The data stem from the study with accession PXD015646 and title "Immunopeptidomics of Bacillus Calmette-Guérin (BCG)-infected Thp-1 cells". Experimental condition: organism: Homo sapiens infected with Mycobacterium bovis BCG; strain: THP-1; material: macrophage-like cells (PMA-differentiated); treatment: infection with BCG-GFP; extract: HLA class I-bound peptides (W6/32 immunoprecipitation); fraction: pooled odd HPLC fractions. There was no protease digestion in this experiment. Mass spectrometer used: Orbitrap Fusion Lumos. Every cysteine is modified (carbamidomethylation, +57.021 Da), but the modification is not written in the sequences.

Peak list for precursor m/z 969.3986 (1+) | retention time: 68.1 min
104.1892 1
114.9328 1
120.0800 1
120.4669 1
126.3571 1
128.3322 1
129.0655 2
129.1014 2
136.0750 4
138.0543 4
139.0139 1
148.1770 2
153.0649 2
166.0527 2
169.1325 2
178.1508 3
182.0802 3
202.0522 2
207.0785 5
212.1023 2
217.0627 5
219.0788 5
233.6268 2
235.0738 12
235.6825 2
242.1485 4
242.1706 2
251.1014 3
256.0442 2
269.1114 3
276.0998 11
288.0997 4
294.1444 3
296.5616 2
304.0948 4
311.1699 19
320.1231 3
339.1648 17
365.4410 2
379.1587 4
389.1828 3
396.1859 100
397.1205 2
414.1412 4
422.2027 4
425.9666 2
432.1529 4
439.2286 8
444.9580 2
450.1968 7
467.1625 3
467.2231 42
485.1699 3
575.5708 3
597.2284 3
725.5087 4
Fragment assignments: 396.1859 -> b4+, 467.2231 -> b5+, 311.1699 -> a3+, 339.1648 -> b3+, 235.0738 -> internal-M(+15.99)S, 276.0998 -> internal-GAM(+15.99), 439.2286 -> a5+, 450.1968 -> b5-NH3+, 217.0627 -> internal-M(+15.99)S-H2O, 219.0788 -> internal-AM(+15.99), 207.0785 -> internal-M(+15.99)S-CO, 136.0750 -> immonium Y, 242.1485 -> internal-IGA, 379.1587 -> b4-NH3+, 269.1114 -> y2+, 389.1828 -> internal-IGAM(+15.99), 251.1014 -> y2-H2O+, 182.0802 -> y1+, 597.2284 -> b6-NH3+, 485.1699 -> y4-H2O+, 129.0655 -> internal-GA
Candidate: (-17.03)-QNIGAM(+15.99)SSY
P(correct): 99%
Elemental formula: C40H60N10O16S | Matched intensity: 76% | Backbone bonds with an ion: 5 of 8 | Neutral mass: 968.391 Da | Order taken from the database: Q1-I3, M6-S7